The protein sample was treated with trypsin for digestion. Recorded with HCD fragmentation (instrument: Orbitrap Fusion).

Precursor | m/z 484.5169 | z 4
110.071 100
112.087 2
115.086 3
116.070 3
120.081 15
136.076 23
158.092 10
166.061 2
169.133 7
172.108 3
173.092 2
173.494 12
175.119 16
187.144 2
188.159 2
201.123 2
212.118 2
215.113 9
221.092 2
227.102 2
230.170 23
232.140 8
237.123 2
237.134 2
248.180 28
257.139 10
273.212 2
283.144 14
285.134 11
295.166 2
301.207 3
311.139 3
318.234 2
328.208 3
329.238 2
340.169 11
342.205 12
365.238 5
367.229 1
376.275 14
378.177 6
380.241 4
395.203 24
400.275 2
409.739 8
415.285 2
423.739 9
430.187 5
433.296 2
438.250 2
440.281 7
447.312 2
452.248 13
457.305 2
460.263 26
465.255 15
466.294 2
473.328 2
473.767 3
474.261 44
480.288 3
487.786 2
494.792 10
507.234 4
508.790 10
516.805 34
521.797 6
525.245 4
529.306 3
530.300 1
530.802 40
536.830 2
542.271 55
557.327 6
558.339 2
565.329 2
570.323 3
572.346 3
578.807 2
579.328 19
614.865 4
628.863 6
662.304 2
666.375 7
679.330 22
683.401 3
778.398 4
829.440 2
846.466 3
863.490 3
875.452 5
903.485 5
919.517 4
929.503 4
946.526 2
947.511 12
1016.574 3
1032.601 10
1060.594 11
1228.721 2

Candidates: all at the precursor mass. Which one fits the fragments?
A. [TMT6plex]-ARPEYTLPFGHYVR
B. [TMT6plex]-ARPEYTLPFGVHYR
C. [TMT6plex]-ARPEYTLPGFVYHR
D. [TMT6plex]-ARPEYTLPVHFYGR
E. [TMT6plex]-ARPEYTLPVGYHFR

D = [TMT6plex]-ARPEYTLPVHFYGR. Tally of matched b and y ions: 14 for A, 14 for B, 14 for C, 20 for D and 17 for E.

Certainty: 99%
What each peak is: 110.07 [immonium H], 112.09 [immonium R-NH3], 120.08 [immonium F], 136.08 [immonium Y], 158.09 [y1-NH3], 175.12 [y1], 215.11 [y2-NH3], 221.09 [int. YG], 227.10 [int. PE], 230.17 [intact tag], 232.14 [y2], 237.13 [int. VH], 257.14 [int. HF-CO], 273.21 [a1], 283.14 [int. FY-CO], 285.13 [int. HF], 301.21 [b1], 311.14 [int. FY], 340.17 [y5^2+], 342.21 [b4^2+], 378.18 [y3-NH3], 395.20 [y3], 423.74 [b5^2+], 440.28 [b2-NH3], 457.31 [b2], 474.26 [b6^2+], 521.80 [b7-H2O^2+], 525.25 [y4-NH3], 530.80 [b7^2+], 542.27 [y4], 570.32 [b8-H2O^2+], 579.33 [b8^2+], 628.86 [b9^2+], 662.30 [y5-NH3], 666.38 [b4-NH3], 679.33 [y5], 683.40 [b4], 778.40 [y6], 829.44 [b5-NH3], 846.47 [b5], 875.45 [y7], 919.52 [a6], 929.50 [b6-H2O], 947.51 [b6], 1032.60 [a7], 1060.59 [b7]